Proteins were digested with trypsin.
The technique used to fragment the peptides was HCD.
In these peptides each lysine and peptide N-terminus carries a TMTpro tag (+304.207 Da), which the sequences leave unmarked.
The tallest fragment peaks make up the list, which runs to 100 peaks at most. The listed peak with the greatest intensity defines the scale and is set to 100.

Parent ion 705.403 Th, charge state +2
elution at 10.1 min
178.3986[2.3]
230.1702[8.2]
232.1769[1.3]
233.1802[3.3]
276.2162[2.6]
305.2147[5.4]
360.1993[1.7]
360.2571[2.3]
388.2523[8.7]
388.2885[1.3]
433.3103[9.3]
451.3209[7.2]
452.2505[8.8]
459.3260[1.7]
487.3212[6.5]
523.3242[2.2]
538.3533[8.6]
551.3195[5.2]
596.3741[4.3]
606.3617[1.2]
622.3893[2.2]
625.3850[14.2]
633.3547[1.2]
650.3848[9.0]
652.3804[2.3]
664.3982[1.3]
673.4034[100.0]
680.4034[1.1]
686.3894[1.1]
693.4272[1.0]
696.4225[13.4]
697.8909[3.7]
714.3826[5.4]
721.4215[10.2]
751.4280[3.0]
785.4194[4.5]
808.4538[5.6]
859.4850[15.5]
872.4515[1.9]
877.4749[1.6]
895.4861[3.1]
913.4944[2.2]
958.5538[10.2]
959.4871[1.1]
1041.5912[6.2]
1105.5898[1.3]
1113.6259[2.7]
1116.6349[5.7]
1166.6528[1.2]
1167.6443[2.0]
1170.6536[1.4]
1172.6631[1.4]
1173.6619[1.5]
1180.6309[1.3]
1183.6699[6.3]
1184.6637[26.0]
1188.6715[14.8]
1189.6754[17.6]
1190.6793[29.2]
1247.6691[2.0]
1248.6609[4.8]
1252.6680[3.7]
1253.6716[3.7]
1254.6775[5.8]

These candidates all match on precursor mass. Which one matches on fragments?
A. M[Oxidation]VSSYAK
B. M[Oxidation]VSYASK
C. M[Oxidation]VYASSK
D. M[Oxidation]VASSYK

M[Oxidation]VYASSK, candidate C. Matched b and y ions stand at 6 for A, 8 for B, 12 for C and 6 for D.

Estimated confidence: confident, 99%
Fragment matches: 673.4034 is precursor-64^2+, 859.4850 is y5, 625.3850 is y3, 696.4225 is y4, 958.5538 is y6, 721.4215 is b4-64, 433.3103 is y1-18, 650.3848 is b3-64, 452.2505 is b1, 538.3533 is y2, 451.3209 is y1, 487.3212 is b2-64, 808.4538 is b5-64, 305.2147 is intact tag, 714.3826 is b3, 551.3195 is b2, 785.4194 is b4, 895.4861 is b6-64, 523.3242 is a2, 872.4515 is b5, 959.4871 is b6, 686.3894 is a3